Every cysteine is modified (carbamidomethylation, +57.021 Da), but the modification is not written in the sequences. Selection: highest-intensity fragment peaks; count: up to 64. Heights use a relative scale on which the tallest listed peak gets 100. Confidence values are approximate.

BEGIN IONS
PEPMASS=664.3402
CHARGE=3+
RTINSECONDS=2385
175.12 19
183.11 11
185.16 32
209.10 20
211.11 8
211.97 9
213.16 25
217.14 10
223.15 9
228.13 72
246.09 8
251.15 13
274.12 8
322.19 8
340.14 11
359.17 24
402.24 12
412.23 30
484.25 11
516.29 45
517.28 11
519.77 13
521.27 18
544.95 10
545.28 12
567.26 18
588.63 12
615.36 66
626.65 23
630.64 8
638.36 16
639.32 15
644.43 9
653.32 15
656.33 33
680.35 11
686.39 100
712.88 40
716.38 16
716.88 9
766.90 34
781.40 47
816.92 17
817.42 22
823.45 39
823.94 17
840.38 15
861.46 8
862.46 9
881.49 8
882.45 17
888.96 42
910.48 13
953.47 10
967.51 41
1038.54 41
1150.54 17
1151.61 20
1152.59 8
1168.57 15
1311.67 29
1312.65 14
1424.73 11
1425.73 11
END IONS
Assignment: INMAHLCIAGSHAVNGVAR
Confidence in the match: confident
Calculated mass: 1989.9989 Da; Cleavages seen: 16 of 18; Neutral mass: 1989.999 Da
Matched peaks: {"y1": 175.12, "y4": 402.24, "y5": 516.29, "y6": 615.36, "y7": 686.39, "y8": 823.45, "y8++": 412.23, "y9": 910.48, "y10": 967.51, "y10++": 484.25, "y11": 1038.54, "y11++": 519.77, "y12": 1151.61, "y13": 1311.67, "y13++": 656.33, "y14": 1424.73, "y14++": 712.88, "y15++": 781.40, "y16++": 816.92, "y16+++": 544.95, "y17++": 882.45, "y17+++": 588.63, "y18+++": 626.65, "b2": 228.13, "b3": 359.17, "b5": 567.26, "b6": 680.35, "b7": 840.38, "b8": 953.47, "b11": 1168.57, "b12++": 653.32, "b2-NH3": 211.11, "b11-H2O": 1150.54, "int. AH": 209.10, "int. HL-CO": 223.15, "int. NM": 246.09, "int. HL": 251.15, "int. LC": 274.12, "int. AHL": 322.19, "int. MAH": 340.14, "y16+++ isotope": 545.28, "y16++ isotope": 817.42, "y14 isotope": 1425.73}

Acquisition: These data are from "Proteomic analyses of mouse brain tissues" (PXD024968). This one is from Mus musculus. Enzyme: trypsin. Peptides were fragmented with HCD and the spectra were recorded on Q Exactive HF.